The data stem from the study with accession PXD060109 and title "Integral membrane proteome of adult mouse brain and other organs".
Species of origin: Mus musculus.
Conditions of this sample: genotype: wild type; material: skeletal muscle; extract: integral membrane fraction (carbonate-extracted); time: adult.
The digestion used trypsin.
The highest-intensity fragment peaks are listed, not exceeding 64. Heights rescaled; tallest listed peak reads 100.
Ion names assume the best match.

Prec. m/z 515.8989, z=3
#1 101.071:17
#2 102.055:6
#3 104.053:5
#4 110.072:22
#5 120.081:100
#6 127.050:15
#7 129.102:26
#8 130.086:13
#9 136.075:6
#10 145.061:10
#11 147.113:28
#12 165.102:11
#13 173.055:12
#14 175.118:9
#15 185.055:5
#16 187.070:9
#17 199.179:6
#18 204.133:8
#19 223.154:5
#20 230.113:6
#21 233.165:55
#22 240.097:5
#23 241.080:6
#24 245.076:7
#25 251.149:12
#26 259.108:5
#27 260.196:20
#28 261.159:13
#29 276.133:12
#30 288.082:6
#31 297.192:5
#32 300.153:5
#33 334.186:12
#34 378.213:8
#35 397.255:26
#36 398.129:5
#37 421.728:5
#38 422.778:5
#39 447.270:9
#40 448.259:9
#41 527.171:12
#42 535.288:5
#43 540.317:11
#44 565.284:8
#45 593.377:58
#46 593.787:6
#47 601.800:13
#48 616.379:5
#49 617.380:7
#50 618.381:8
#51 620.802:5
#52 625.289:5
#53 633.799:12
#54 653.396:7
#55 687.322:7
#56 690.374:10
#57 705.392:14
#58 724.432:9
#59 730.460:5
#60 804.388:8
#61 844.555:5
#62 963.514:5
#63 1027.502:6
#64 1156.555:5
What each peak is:
y1: 147.11
y2: 204.13
y4: 448.26
y5: 535.29
y7: 705.39
y8²⁺: 421.73
y11²⁺: 565.28
y13²⁺: 687.32
b2: 173.06
b3: 288.08
y1-H2O: 129.10
y1-NH3: 130.09
y12-H2O²⁺: 620.80
a2: 145.06
imm(E): 102.06
imm(H): 110.07
imm(F): 120.08
Best candidate: GDDEAESHGLSPFGK (prob. 99%)
Elemental formula: C65H96N18O26
Matched intensity: 36%
Backbone bonds with an ion: 9 of 14
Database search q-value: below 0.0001
From protein: Dipeptidase 1 (Dpep1, P31428)
Measured neutral mass: 1544.675 Da
Order not fixed by the main ion series: G1-D2, A5-S7, G9-L10, P12-F13